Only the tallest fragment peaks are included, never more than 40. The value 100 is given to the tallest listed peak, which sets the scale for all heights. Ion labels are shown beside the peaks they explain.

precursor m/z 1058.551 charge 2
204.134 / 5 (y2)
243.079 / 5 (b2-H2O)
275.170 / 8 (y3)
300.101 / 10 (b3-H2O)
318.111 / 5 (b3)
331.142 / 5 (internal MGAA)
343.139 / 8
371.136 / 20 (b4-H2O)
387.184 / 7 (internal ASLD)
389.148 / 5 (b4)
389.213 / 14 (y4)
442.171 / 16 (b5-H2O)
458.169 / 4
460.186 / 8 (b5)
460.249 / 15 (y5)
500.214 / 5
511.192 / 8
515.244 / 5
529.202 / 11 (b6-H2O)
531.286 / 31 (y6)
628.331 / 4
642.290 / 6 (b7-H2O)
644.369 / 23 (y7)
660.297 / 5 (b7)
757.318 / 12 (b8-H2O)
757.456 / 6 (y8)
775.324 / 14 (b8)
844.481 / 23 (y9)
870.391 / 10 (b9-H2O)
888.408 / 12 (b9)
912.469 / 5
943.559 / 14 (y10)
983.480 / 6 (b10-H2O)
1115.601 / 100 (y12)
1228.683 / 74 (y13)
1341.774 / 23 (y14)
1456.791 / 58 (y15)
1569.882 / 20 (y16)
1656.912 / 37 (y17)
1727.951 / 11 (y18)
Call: EMGAASLDILGDVSIIAANAGK, probability 0.99
Elemental formula: C90H154N24O32S
Theoretical neutral mass: 2115.0882 Da
Matched intensity: 94%
Neutral mass: 2115.087 Da
Stretches of unproven order: E1-G3, G11-D12, G21-K22

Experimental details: This sample is of Arabidopsis thaliana origin. The digestion used trypsin.